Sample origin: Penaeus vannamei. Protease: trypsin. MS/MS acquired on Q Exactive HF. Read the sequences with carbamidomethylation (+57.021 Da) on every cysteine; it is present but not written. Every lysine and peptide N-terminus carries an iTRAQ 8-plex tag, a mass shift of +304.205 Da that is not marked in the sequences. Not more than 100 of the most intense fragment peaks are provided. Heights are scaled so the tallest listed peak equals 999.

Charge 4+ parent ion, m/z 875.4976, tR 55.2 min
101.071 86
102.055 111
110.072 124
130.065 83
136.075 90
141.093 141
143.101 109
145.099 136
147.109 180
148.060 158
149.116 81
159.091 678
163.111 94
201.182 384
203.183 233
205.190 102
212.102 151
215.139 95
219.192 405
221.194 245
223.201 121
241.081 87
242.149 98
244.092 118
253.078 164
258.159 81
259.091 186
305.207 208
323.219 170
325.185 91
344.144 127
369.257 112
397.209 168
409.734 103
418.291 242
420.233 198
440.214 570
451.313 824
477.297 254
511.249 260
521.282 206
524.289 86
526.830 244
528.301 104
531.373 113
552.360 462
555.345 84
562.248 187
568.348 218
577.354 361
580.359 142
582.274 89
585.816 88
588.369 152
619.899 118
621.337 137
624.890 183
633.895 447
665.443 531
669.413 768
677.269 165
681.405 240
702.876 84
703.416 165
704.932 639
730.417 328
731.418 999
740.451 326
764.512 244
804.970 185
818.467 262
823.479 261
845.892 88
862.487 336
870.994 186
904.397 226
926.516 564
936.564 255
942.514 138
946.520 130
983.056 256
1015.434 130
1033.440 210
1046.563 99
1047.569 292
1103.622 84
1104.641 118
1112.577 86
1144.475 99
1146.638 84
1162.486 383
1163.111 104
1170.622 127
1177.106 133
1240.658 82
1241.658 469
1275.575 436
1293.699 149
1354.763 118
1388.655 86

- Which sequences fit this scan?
  KSEVTLAAAEDQLLQFVTQHTEK
Est. probability: 0.99
Other contenders: none close

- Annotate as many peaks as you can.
  y1+ (451.313); y2+ (580.359); y3+ (681.405); y4+ (818.467); y4++ (409.734); y5+ (946.520); y6+ (1047.569); y6++ (524.289); y7+ (1146.638); y8+ (1293.699); b1++ (369.257); b3++ (477.297); b4++ (526.830); b5++ (577.354); b6++ (633.895); b7++ (669.413); b8++ (704.932); b9++ (740.451); b10++ (804.970); b11++ (862.487); b12++ (926.516); b13++ (983.056); b15++ (1103.622); y9-NH3++ (702.876); b3-NH3+ (936.564); b5-H2O++ (568.348); b6-H2O++ (624.890); parent-H2O++++ (870.994); immonium Q (101.071); immonium E (102.055); immonium H (110.072)

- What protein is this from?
  Probable oligoribonuclease (C7M84_020410, A0A3R7SHS1), residues 112 to 134.

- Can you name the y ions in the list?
  y1, y2, y3, y4, y5, y6, y7 and y8.

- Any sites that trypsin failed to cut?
  Missed after K1; count 1.